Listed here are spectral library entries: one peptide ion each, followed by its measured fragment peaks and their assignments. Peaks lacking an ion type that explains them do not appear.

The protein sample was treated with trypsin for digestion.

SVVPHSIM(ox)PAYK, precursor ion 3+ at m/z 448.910
310.182; 100 = y(2) | 381.217; 26 = y(3) | 472.743; 24 = y(8)-H2O++ | 478.260; 83 = y(4) | 481.740; 44 = y(8)++ |
521.265; 33 = y(9)-H2O++ | 530.261; 39 = y(9)++ | 561.304; 51 = y(5)-CH4SO | 589.311; 30 = b(6)-H2O | 825.417; 60 = y(7) |
898.478; 22 = y(8)-CH4SO | 962.469; 26 = y(8)
Est. probability: 0.98

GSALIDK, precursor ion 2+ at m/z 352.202
86.099; 10 = immonium L/I | 145.060; 32 = b(2) | 198.087; 20 = b(3)-H2O | 216.096; 18 = b(3) | 262.137; 42 = y(2) |
375.222; 58 = y(3) | 442.273; 9 = b(5) | 488.302; 81 = y(4) | 557.286; 7 = b(6) | 559.354; 100 = y(5) |
646.383; 17 = y(6) | 703.393; 98 = prec
Est. probability: 0.99

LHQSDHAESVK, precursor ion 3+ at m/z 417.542
110.070; 3 = immonium H | 130.085; 3 = y(1)-NH3 | 147.111; 3 = y(1) | 223.154; 4 = a(2) | 251.150; 13 = b(2) |
333.219; 3 = y(3) | 462.264; 3 = y(4) | 468.186; 2 = int HQSD | 500.736; 6 = y(9)++ | 533.292; 8 = y(5) |
560.764; 2 = y(10)-NH3++ | 581.269; 4 = b(5) | 670.353; 4 = y(6) | 718.322; 4 = b(6) | 785.377; 3 = y(7) |
872.402; 2 = y(8) | 918.409; 3 = b(8) | 982.459; 9 = y(9)-H2O | 983.428; 7 = y(9)-NH3 | 987.417; 5 = b(9)-H2O |
1000.471; 1 = y(9) | 1005.437; 3 = b(9) | 1086.480; 2 = b(10)-H2O | 1137.534; 15 = y(10) | 1250.610; 100 = prec
Est. probability: 0.99